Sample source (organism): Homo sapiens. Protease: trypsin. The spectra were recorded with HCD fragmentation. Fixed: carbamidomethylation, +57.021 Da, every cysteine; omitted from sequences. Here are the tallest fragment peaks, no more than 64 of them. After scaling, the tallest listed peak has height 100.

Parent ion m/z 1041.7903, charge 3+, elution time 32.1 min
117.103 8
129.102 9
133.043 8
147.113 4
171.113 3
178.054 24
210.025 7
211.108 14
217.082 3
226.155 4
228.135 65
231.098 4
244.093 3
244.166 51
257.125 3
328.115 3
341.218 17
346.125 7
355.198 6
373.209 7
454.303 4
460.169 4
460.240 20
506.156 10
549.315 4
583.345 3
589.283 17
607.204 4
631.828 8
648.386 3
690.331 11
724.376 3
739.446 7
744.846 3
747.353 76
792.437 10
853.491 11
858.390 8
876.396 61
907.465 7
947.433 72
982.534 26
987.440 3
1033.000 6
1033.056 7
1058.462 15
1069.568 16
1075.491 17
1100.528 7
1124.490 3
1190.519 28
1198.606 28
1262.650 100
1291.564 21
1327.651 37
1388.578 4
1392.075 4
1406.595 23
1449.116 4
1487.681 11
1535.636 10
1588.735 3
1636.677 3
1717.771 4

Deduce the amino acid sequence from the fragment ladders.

With a charge of 3+, the precursor at m/z 1041.7903 amounts to 3122.349 Da as a neutral molecule.

y series | from C-terminus | start H2O + H+ (19.018):
y1 147.113: +128.095 = K
y2 244.166: +97.053 = P
y3 373.209: +129.043 = E
y4 460.240: +87.031 = S
y5 589.283: +129.043 = E
y6 690.331: +101.048 = T
y7 747.353: +57.022 = G
y8 876.396: +129.043 = E
y9 947.433: +71.037 = A
y10 1075.491: +128.058 = Q
y11 1190.519: +115.028 = D
y12 1291.564: +101.045 = T
y13 1406.595: +115.031 = D
y14 1535.636: +129.041 = E
y15 1636.677: +101.041 = T
End of the y ladder to MH+: 1486.68 = residues left unassigned

b ions: N-terminus first, starting mass one proton (1.007):
b2 228.135: +227.128 = a gap that may be A + R, or L/I + N, or Q + V (this step gives no order)
b3 341.218: +113.083 = L/I
b4 454.303: +113.085 = L/I
b5 583.345: +129.042 = E
b6 739.446: +156.101 = R
b7 853.491: +114.045 = N
b8 982.534: +129.043 = E
b9 1069.568: +87.034 = S
b10 1198.606: +129.038 = E
b11 1327.651: +129.045 = E
b12 1487.681: +160.030 = C(+57.02)
b13 1588.735: +101.054 = T
b14 1717.771: +129.036 = E

The steps fix [227.128 Da]LLERNESEECTEDTDQAEGTESEPK, where a mass stands for residues that they leave open. L is written for L/I.

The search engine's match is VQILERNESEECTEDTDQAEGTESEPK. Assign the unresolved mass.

Gap 227.128 -> VQ (227.127)
Its calculated mass is 3122.347 Da, and the precursor gives 3122.349.

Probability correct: 0.99
Fragment assignments:
mz,ion
747.353,y7
947.433,y9
228.135,b2
876.396,y8
244.166,y2
1327.651,b11
1190.519,y11
1198.606,b10
982.534,b8
1406.595,y13
1291.564,y12
460.240,y4
1075.491,y10
589.283,y5
341.218,b3
1069.568,b9
1058.462,y10-NH3
211.108,b2-NH3
1487.681,b12
690.331,y6
853.491,b7
506.156,int. SEEC
1535.636,y14
129.102,y1-H2O
858.390,y8-H2O
133.043,imm(C(cam))
346.125,int. ESE
373.209,y3
739.446,b6
355.198,y3-H2O
147.113,y1
1392.075,y24²⁺
226.155,y2-H2O
1717.771,b14
1388.578,y13-H2O
454.303,b4
231.098,int. TE
460.169,int. NESE
217.082,int. ES
1588.735,b13
583.345,b5
1124.490,b19²⁺
328.115,int. ESE-H2O
244.093,int. NE
1636.677,y15